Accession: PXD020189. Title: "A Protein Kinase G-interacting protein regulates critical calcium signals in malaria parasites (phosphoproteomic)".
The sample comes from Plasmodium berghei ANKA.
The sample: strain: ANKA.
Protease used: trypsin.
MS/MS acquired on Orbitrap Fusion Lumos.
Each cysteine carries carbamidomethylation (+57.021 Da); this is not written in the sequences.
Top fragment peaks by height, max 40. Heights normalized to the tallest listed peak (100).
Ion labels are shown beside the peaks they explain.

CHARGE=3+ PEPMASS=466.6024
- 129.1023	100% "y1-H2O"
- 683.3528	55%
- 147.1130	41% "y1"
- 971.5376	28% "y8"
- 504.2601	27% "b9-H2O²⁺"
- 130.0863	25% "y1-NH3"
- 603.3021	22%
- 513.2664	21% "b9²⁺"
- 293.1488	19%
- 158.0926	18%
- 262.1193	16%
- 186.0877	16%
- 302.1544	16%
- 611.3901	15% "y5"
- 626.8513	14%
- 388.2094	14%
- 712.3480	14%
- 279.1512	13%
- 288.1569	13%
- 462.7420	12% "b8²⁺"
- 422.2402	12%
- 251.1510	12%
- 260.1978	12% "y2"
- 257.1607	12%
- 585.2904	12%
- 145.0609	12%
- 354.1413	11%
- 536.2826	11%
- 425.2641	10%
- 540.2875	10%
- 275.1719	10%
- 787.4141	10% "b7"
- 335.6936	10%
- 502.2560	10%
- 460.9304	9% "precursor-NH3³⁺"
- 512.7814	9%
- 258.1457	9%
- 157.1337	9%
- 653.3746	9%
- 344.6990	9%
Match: KNAISCIHTIIK
Probability correct: 99%
PTMs: only the fixed ones
Elemental formula: C61H108N18O17S
Explained intensity: 43%
Bonds covered: 6 of 11
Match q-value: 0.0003
Organism: Plasmodium berghei
Order not shown by the fragments: K1-I4, S5-I7